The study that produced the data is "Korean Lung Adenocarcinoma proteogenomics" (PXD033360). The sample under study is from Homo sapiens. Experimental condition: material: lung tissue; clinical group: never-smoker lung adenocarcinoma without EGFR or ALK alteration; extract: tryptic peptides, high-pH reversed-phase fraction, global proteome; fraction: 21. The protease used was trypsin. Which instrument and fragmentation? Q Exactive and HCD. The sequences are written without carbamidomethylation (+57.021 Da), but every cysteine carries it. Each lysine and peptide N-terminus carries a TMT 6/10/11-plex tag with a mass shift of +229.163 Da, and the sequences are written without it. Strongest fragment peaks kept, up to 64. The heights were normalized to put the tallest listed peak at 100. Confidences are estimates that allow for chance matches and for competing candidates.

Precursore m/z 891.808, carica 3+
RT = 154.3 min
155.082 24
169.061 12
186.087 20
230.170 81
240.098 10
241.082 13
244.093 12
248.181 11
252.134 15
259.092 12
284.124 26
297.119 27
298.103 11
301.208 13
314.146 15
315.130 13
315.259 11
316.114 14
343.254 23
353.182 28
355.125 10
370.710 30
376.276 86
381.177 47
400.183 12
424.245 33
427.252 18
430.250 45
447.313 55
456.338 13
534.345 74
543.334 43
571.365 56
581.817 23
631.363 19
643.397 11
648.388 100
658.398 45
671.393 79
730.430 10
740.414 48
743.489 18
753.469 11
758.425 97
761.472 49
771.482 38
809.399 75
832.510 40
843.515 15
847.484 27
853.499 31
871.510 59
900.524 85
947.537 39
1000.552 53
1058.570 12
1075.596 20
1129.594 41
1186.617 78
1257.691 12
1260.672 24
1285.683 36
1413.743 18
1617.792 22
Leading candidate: AELQSIEEGVQGQQDALNSAK
Probability: 99%
PTMs: only the fixed ones
Backbone bonds with an ion: 19 of 20
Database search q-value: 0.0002
Source protein: Conserved oligomeric Golgi complex subunit 1 (COG1, Q8WTW3)
Species: Homo sapiens
Interpreted peaks: 186.087 (int(QG)); 230.170 (intact tag); 241.082 (int(EE-H2O)); 244.093 (int(QD)); 259.092 (int(EE)); 298.103 (int(EEG-H2O)); 301.208 (b1); 314.146 (int(QGQ)); 315.130 (int(QDA)); 316.114 (int(EEG)); 376.276 (y1); 430.250 (b2); 447.313 (y2); 534.345 (y3); 543.334 (b3); 631.363 (y4-NH3); 643.397 (a4); 648.388 (y4); 671.393 (b4); 730.430 (a5); 740.414 (b5-H2O); 758.425 (b5); 761.472 (y5); 832.510 (y6); 843.515 (a6); 853.499 (b6-H2O); 871.510 (b6); 947.537 (y7); 1000.552 (b7); 1058.570 (y8-NH3); 1075.596 (y8); 1129.594 (b8); 1186.617 (b9); 1257.691 (a10); 1260.672 (y10); 1285.683 (b10); 1413.743 (b11)
Probably mixed in: LLDSLEPPGEPGPSTNIPENDTVDGREEK (4+), giving 456.338 (b2); 571.365 (b3); 658.398 (b4); 771.482 (b5); 847.484 (y5); 900.524 (b6); 1617.792 (y12)